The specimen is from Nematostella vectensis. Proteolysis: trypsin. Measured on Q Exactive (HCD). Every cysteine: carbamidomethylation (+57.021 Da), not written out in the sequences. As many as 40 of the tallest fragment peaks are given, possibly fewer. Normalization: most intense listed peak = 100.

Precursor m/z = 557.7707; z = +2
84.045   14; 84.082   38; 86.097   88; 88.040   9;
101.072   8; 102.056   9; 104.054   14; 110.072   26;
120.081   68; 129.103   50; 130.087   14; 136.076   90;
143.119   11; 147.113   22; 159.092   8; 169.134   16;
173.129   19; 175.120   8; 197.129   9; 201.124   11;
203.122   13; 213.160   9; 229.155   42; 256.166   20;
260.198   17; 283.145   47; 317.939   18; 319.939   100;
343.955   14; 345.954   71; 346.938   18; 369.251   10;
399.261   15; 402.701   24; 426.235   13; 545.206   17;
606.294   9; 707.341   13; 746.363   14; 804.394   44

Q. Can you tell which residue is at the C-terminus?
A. Lysine (K)

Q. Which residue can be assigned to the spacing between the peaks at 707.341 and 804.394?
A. Measured gap 97.053 versus residue mass 97.053: a match to proline (P).

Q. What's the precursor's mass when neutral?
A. The m/z less the proton mass (1.00728), all multiplied by 2, is 1113.527 Da.

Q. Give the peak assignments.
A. y1 147.113; y2 260.198; y5 606.294; y6 707.341; y7 804.394; y7 2+ 402.701; y1-H2O 129.103; y1-NH3 130.087; a2 283.145; int(PTACD) 545.206; Imm-K-NH3 84.082; Imm-L/I 86.097; Imm-D 88.040; Imm-F 120.081; Imm-Y 136.076

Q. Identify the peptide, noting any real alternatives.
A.
1. YFPTACDLK	confident

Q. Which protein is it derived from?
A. MACPF domain-containing protein (NEMVEDRAFT_v1g196263, A7RF41), residues 655 to 663.

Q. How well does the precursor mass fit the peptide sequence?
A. Theory gives m/z 557.7655; the error is then +9.3 ppm.